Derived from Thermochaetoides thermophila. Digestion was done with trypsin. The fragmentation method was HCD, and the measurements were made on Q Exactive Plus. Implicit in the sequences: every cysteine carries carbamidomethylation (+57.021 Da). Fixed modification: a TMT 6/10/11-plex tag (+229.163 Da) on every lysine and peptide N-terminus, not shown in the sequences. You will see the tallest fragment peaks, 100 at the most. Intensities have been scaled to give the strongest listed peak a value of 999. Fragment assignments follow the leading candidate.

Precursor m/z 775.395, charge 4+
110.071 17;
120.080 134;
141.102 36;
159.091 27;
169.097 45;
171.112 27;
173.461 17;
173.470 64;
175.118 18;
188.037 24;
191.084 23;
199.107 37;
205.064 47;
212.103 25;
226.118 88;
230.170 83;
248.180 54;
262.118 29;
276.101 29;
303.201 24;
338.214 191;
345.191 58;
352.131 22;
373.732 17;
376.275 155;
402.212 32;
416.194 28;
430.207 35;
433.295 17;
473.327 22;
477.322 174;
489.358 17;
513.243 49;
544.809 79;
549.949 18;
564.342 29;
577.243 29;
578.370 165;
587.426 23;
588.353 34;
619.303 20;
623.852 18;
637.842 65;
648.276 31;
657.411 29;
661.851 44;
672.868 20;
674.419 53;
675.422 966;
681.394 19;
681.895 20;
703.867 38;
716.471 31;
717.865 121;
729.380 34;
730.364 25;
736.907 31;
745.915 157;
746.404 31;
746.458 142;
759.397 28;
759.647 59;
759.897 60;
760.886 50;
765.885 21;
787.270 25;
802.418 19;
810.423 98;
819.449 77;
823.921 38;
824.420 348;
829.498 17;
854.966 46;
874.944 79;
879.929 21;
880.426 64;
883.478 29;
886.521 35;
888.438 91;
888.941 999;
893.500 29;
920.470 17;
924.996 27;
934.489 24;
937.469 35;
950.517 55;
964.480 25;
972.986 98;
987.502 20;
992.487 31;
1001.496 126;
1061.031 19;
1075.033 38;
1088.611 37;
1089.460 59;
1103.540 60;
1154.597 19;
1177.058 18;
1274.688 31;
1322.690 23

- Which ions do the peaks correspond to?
  - 376.275: y1
- 477.322: y2
- 578.370: y3
- 675.422: y4
- 338.214: y4^2+
- 746.458: y5
- 373.732: y5^2+
- 893.500: y6
- 950.517: y7
- 1154.597: y9
- 1322.690: y11
- 661.851: y11^2+
- 587.426: b1
- 716.471: b2
- 1088.611: b5
- 544.809: b5^2+
- 1274.688: b6
- 637.842: b6^2+
- 717.865: b7^2+
- 824.420: b9^2+
- 888.941: b10^2+
- 937.469: b11^2+
- 972.986: b12^2+
- 1001.496: b13^2+
- 1075.033: b14^2+
- 1103.540: b15^2+
- 1177.058: b16^2+
- 657.411: y4-H2O
- 829.498: y6-CH4SO
- 886.521: y7-CH4SO
- 823.921: y14-H2O^2+
- 765.885: b8-H2O^2+
- 879.929: b10-H2O^2+
- 880.426: b10-NH3^2+
- 964.480: b12-NH3^2+
- 992.487: b13-H2O^2+
- 759.397: precursor-CH4SO^4+
- 141.102: int(PA-CO)
- 169.097: int(PA)
- 171.112: int(PT-CO)
- 199.107: int(PT)
- 205.064: int(GM[Oxidation])
- 226.118: int(PAG)
- 262.118: int(GFG)
- 276.101: int(GM[Oxidation]A)
- 352.131: int(FGM[Oxidation])
- 430.207: int(PAGFG)
- 577.243: int(PAGFGM[Oxidation])
- 120.080: imm F
- 159.091: imm W
- 230.170: whole tag
- 759.647: precursor-CH4SO^4+ M+1
- 759.897: precursor-CH4SO^4+ M+2

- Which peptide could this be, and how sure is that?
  {"KEWGEWCNVEPAGFGM[Oxidation]APTTK": 0.99}